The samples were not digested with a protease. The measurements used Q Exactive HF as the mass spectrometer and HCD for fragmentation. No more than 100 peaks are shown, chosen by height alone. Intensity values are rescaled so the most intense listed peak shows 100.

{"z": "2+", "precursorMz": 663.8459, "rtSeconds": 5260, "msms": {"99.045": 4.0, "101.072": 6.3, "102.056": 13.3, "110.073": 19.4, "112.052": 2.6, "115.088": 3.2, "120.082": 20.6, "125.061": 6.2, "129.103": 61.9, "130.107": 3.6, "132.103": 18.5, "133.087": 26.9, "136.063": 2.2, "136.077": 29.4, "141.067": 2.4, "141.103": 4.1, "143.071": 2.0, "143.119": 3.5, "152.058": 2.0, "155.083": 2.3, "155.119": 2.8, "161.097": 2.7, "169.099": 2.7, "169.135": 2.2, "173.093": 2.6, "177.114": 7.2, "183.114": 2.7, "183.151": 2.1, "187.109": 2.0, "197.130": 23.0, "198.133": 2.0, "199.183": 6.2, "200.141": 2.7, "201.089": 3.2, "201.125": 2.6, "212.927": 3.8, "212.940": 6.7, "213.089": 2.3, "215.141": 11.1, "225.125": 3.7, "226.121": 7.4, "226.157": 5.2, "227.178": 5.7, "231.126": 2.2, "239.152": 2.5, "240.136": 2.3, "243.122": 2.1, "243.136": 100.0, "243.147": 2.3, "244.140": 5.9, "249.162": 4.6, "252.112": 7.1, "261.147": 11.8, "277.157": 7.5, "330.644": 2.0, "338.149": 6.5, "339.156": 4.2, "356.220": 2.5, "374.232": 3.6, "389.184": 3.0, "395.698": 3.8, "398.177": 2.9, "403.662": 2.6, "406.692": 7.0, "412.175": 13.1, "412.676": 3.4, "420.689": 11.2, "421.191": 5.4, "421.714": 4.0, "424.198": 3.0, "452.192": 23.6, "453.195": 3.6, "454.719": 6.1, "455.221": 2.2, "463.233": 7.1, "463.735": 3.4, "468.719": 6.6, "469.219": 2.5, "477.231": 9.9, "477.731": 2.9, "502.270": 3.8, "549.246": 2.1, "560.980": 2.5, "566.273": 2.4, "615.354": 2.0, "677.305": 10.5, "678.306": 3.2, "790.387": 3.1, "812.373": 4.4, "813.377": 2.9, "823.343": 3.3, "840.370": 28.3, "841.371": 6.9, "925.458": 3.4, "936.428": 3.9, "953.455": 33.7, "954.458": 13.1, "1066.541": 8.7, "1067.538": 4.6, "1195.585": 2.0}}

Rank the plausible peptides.
AEHNPQYLIEL, probability 0.99

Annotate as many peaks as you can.
y2-H2O 243.136
b8 953.455
immonium Y 136.077
b7 840.370
b4 452.192
immonium H 110.073
y1 132.103
immonium E 102.056
b7-NH3++ 412.175
b8 M+1 954.458
y2 261.147
b7++ 420.689
b6 677.305
b8++ 477.231
b9 1066.541
int YL 277.157
int PQ 226.121
int HN 252.112
b7 M+1 841.371
b8-NH3++ 468.719
b3 338.149
immonium Q 101.072
int LI-CO 199.183
y2-H2O M+1 244.140
int LI 227.178
b7++ M+1 421.191
int YL-CO 249.162
b9 M+1 1067.538
a7 812.373
b8-NH3 936.428
int PQYL 502.270
y3 374.232
b4 M+1 453.195
a8 925.458
b7-NH3++ M+1 412.676
b7-NH3 823.343
b2 201.089
b6 M+1 678.306
a4 424.198
int PQY 389.184
a7 M+1 813.377
b8++ M+1 477.731
a2 173.093
y3-H2O 356.220
b8-NH3++ M+1 469.219
b5 549.246
b10 1195.585
int PQYLI 615.354
b6-NH3++ 330.644

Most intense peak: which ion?
The ion y2-H2O accounts for m/z 243.136: the last 2 residues (EL), charge 1+ after loss of water.

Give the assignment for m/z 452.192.
mz=452.192; ion=b4; description=the first 4 residues (AEHN), charge 1+